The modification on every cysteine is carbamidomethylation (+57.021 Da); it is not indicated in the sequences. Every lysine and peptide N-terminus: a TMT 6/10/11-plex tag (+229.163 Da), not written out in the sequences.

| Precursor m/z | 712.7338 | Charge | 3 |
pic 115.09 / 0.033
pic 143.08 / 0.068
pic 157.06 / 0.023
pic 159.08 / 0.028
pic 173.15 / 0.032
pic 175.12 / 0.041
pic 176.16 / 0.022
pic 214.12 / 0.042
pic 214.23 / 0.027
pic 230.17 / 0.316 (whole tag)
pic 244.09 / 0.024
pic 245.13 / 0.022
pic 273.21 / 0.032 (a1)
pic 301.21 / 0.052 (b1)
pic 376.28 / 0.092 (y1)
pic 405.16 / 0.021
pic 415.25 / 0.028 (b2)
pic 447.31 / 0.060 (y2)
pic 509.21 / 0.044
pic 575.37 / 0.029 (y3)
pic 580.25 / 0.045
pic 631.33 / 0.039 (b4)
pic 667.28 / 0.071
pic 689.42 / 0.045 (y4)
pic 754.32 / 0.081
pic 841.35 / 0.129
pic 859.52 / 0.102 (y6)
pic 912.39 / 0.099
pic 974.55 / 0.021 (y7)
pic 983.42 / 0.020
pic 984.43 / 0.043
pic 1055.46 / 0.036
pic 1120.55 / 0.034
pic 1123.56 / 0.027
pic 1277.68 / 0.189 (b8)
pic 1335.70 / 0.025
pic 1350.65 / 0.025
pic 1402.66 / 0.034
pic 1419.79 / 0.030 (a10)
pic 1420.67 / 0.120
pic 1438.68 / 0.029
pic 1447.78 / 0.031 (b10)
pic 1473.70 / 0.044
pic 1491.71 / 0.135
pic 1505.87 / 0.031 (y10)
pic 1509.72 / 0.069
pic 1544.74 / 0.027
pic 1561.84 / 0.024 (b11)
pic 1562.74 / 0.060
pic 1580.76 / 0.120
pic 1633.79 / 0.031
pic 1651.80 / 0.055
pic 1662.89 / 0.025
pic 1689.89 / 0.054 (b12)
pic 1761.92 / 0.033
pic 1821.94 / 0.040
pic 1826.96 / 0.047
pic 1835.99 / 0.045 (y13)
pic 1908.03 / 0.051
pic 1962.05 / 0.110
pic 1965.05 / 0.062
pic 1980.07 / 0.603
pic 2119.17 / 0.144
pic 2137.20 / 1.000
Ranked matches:
1. ANSESSKDGLNQAK, 99%
Modifications: only the fixed ones
Chemical formula: C81[13C]12H157N22[15N]3O31
Cleavages seen: 9 of 13
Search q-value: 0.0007
Order taken from the database: S3-E4, S5-K7, G9-L10

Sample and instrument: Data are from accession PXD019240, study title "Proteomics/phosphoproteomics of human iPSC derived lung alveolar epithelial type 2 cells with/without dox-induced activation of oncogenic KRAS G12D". The analysed material came from Homo sapiens. Experimental condition: strain: iPSC line with NKX2-1 GFP and SFTPC tdTomato reporters; material: iPSC-derived alveolar epithelial type 2 cells; genotype: doxycycline-inducible KRAS G12D in AAVS1; extract: whole proteome; tmt mix: doxycycline vs vehicle. Protease for the digest: trypsin. Tandem mass spectra were obtained on Q Exactive HF-X. These are deconvoluted peaks, so an ion of higher charge, the precursor included, can appear at its 1+ m/z.